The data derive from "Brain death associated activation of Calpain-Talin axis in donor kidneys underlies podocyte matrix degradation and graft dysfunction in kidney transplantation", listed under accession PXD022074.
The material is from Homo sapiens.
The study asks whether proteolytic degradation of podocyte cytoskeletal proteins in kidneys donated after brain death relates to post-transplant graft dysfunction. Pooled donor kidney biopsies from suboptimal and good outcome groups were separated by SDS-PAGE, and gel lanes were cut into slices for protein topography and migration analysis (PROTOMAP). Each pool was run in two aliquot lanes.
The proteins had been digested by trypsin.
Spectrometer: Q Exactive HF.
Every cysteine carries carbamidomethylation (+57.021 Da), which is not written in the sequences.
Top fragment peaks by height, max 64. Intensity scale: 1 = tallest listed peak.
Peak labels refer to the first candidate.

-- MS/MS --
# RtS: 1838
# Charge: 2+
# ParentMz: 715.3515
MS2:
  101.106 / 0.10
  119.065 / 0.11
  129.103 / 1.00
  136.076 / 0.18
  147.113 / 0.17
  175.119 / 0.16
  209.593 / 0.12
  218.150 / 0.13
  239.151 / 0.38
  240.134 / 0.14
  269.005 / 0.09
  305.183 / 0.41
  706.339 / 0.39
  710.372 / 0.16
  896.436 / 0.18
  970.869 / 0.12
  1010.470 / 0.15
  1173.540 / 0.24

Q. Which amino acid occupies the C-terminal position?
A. That is lysine (K).

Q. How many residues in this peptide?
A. Residues: 12.

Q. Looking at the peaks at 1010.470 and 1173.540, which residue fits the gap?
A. Taking the difference yields 163.070, in agreement with tyrosine (Y), residue mass 163.063.

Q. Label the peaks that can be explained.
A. y(1) 147.11 | y(2) 218.15 | y(3) 305.18 | y(6) 710.37 | y(8) 896.44 | y(9) 1010.47 | y(10) 1173.54 | y(1)-H2O 129.10 | b(2)-H2O 239.15 | b(2)-NH3 240.13 | precursor-H2O^2 706.34 | imm K 101.11 | imm Y 136.08

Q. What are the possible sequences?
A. QKYNADYELSAK
Assignment confidence: 0.99

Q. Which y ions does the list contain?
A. y1, y2, y3, y6, y8, y9 and y10.

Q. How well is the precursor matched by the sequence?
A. Theoretical m/z 715.3515; mass error 0.0 ppm.

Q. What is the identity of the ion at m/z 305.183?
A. You are looking at y(3) at m/z 305.183, which corresponds to the last 3 residues (SAK), charge 1+.

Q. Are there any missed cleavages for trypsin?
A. 1 missed, following K2.